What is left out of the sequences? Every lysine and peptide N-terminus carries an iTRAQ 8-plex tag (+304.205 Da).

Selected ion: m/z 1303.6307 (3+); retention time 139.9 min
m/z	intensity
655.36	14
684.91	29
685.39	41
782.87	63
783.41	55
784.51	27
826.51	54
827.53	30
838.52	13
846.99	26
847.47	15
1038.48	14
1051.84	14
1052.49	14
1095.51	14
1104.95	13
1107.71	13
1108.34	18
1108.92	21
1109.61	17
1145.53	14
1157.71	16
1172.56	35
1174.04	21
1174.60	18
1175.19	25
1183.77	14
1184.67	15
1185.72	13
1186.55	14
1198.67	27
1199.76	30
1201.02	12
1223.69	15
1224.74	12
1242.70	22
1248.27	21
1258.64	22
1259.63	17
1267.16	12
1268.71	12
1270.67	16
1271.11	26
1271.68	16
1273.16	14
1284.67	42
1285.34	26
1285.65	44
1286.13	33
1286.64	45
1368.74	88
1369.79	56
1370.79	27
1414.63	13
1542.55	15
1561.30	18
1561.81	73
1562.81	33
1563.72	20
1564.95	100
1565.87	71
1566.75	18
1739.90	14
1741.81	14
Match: SIDDTSNFDDFPESDILQPVPNTTEPDYK isolated at M+1
Certainty: possible
Other contenders: SIDDTSNFDDFPESDILQPVPN[Deamidated]TTEPDYK [unlikely]; SIDDTSNFDDFPESDILQ[Deamidated]PVPNTTEPDYK [unlikely]
Peaks accounted for, assuming the first: y4+ 826.51, y7+ 1157.71, y9+ 1368.74, y9++ 684.91, y11+ 1564.95, y12++ 846.99, y18++ 1174.04, b8+ 1184.67, b10+ 1414.63, b11+ 1561.81, b17++ 1108.92, b18++ 1172.56, b20++ 1270.67, y4+ iso1 827.53, b8+ iso1 1185.72, y9+ iso1 1369.79, b11+ iso1 1562.81, y11+ iso1 1565.87

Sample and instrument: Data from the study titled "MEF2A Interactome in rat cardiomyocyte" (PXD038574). Organism of origin: Rattus norvegicus. Proteins were subjected to digestion with trypsin. Mass spectrometer Orbitrap Fusion, fragmentation CID. Low-resolution MS/MS; allow 0.5 m/z on fragment masses.